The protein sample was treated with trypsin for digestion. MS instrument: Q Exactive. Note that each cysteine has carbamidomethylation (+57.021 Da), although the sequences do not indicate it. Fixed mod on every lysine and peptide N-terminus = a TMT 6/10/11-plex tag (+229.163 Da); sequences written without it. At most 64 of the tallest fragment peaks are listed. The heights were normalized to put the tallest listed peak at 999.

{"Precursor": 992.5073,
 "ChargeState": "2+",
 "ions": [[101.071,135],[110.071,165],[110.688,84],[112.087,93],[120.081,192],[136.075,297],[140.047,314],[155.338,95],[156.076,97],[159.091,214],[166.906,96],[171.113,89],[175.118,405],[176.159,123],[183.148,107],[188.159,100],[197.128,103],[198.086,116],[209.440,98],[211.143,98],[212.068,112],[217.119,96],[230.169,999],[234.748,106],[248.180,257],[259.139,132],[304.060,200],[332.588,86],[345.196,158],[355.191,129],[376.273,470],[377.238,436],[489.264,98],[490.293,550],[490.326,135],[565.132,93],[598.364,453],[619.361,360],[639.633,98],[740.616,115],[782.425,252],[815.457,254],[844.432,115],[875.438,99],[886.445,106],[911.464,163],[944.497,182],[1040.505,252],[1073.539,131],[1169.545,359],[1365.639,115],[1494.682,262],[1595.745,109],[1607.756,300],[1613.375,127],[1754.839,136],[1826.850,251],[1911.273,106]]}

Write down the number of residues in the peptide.
14 residues long.

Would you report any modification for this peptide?
The answer is no.

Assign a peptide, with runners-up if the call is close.
FLEYEEEPIDTLTR
Conf.: firm

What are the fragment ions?
ion	m/z
y1	175.118
y4	490.293
y7	815.457
y8	944.497
y9	1073.539
y11	1365.639
y12	1494.682
y13	1607.756
b1	377.238
b3	619.361
b4	782.425
b5	911.464
b6	1040.505
b7	1169.545
b11	1595.745
y2-NH3	259.139
PI-CO internal	183.148
PI internal	211.143
immonium R-NH3	112.087
immonium F	120.081
immonium Y	136.075
tag ion	230.169

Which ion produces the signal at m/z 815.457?
The signal at m/z 815.457 is annotated y7: the last 7 residues (PIDTLTR), charge 1+.

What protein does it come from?
Uncharacterized protein (NEMVEDRAFT_v1g243882, A7SA33), residues 435 to 448.